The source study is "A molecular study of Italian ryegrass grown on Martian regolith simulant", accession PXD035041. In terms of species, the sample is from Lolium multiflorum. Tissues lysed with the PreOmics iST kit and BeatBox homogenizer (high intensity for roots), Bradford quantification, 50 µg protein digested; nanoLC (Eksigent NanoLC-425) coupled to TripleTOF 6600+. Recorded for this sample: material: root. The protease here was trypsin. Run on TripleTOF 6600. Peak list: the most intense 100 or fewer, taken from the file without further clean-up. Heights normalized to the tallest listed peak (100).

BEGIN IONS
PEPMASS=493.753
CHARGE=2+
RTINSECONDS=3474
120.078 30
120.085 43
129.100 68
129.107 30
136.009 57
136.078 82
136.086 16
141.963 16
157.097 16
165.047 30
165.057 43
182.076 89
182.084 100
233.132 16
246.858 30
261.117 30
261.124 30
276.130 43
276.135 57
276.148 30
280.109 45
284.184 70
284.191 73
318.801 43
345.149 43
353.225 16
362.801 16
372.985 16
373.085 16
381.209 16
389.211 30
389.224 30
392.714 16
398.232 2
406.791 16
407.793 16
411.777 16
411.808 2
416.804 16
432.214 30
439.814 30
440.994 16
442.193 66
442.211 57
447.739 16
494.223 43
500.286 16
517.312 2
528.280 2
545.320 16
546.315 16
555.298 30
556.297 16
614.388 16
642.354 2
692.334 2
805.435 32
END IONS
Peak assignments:
* 182.084 = y1
* 345.149 = y2
* 442.193 = y3
* 555.298 = y4
* 157.097 = b2
* 432.214 = b4
* 545.320 = b5
* 642.354 = b6
* 805.435 = b7
* 528.280 = b5-NH3
* 129.100 = a2
* 389.224 = internal FQL
* 120.085 = immonium F
* 136.078 = immonium Y
* 556.297 = y4 iso1
Hits:
1. GVFQLPYY (confidence 0.99)
Modified residues: none | Share of listed intensity explained: 33% | Bonds covered: 5 of 7 | Neutral mass: 985.491 Da | Residues the ladder does not order: G1-V2, F3-Q4